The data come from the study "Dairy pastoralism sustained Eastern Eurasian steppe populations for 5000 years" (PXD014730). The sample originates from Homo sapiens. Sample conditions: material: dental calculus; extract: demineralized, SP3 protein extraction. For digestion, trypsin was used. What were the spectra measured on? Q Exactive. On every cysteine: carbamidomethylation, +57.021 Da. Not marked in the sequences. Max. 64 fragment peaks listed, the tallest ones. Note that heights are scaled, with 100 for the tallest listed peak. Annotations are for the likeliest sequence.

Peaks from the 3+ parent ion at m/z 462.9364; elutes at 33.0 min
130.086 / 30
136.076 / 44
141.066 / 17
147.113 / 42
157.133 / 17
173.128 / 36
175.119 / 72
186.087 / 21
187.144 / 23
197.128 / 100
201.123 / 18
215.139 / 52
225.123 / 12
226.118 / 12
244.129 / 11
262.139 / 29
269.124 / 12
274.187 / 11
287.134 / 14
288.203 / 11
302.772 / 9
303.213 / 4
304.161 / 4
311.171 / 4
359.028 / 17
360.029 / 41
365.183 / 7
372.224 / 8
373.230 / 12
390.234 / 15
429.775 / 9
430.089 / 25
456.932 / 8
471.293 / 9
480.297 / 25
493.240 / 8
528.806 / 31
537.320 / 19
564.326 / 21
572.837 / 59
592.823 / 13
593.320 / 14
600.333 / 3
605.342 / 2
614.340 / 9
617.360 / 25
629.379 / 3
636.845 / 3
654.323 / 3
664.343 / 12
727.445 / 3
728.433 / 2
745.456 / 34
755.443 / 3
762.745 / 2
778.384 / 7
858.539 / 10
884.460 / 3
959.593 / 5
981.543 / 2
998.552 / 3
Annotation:
147.113 y1 +K
262.139 y2 +D
390.234 y3 +K
617.360 y5 +NI
745.456 y6 +K
373.230 y6++
858.539 y7 +I
429.775 y7++
959.593 y8 +T
480.297 y8++
537.320 y9++ +N
572.837 y10++ +A
629.379 y11++ +L
130.086 y1-NH3
244.129 y2-H2O
372.224 y3-H2O
600.333 y5-NH3
727.445 y6-H2O
728.433 y6-NH3
471.293 y8-H2O++
528.806 y9-NH3++
564.326 y10-NH3++
225.123 b2-H2O
215.139 a2
456.932 precursor-H2O+++
186.087 int AN
269.124 int ANT-H2O
287.134 int ANT
Interpretation: ELANTIKNIKDK, confident, 99%
Modified residues: none | Formula: C60H107N17O20 | Monoisotopic mass: 1385.7878 Da | Error: -0.3 ppm | Matched intensity: 48% | Bonds covered: 10 of 11 | Precursor neutral mass: 1385.787 Da